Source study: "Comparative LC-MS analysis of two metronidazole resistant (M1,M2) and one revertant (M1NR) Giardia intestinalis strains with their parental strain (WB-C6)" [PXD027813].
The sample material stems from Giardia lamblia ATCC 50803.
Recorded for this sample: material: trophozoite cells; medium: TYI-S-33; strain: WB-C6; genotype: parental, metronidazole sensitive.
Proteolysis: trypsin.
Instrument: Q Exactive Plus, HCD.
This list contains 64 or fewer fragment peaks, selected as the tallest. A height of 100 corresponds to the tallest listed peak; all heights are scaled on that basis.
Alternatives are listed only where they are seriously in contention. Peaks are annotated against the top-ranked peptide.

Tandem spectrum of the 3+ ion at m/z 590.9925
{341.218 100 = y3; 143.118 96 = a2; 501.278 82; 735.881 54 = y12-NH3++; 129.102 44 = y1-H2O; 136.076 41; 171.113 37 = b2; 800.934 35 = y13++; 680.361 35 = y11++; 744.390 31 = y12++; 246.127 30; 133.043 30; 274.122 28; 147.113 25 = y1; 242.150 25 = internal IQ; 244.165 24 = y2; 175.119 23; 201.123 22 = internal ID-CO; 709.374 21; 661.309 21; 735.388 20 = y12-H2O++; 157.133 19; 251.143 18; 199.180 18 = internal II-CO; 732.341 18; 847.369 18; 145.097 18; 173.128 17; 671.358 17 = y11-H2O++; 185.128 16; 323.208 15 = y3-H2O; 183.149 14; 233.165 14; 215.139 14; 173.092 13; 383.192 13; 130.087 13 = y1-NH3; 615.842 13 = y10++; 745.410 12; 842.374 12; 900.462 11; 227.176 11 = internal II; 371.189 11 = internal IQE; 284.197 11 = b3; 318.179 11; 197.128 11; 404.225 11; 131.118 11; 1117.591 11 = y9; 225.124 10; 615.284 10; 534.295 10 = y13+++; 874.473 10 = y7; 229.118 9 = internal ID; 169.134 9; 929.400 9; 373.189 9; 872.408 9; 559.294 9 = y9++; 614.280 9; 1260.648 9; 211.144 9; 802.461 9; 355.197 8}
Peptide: GIIQEIDKEEFKPPK, probability 99%
Modified residues: none; Calculated mass: 1769.9564 Da; Precursor mass error: -0.4 ppm; Cleavages seen: 9 of 14; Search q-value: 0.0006; From protein: Elongation factor 1-alpha (GL50803_00112304, A8BVR3); Position in protein: 425-439; Protein's organism: Giardia intestinalis